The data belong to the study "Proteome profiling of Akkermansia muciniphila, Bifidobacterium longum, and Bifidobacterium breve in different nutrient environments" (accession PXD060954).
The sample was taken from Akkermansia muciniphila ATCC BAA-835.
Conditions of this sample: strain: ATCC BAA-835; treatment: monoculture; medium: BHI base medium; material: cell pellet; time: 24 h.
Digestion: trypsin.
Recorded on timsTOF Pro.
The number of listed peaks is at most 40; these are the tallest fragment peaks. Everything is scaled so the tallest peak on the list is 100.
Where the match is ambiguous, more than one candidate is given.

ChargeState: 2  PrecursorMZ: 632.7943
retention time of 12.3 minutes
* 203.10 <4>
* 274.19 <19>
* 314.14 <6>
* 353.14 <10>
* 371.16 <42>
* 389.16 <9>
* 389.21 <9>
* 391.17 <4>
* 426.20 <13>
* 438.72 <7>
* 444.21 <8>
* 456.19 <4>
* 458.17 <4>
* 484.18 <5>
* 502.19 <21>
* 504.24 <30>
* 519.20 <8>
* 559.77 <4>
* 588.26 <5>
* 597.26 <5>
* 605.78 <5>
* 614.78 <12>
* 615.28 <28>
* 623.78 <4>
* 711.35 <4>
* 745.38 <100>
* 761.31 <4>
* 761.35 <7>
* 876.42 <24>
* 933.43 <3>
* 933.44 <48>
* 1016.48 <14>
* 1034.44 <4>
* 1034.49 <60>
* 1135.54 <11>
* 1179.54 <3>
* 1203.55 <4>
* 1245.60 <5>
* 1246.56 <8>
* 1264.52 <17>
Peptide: ETTGMLQDDVR (confidence 99%)
Explained intensity: 77% | Cleavages seen: 8 of 10 | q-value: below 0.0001 | Measured neutral mass: 1263.574 Da | Stretches of unproven order: L6-Q7, V10-R11
Identified fragments: a2 at 203.10 | y2 at 274.19 | b3-H2O at 314.14 | b4-H2O at 371.16 | b4 at 389.16 | y3 at 389.21 | y7(2+) at 438.72 | b5-H2O at 502.19 | y4 at 504.24 | y10-NH3(2+) at 559.77 | b6-H2O at 615.28 | precursor-H2O(2+) at 623.78 | y6 at 745.38 | b7 at 761.35 | y7 at 876.42 | y8 at 933.44 | y9-H2O at 1016.48 | y9 at 1034.49 | y10 at 1135.54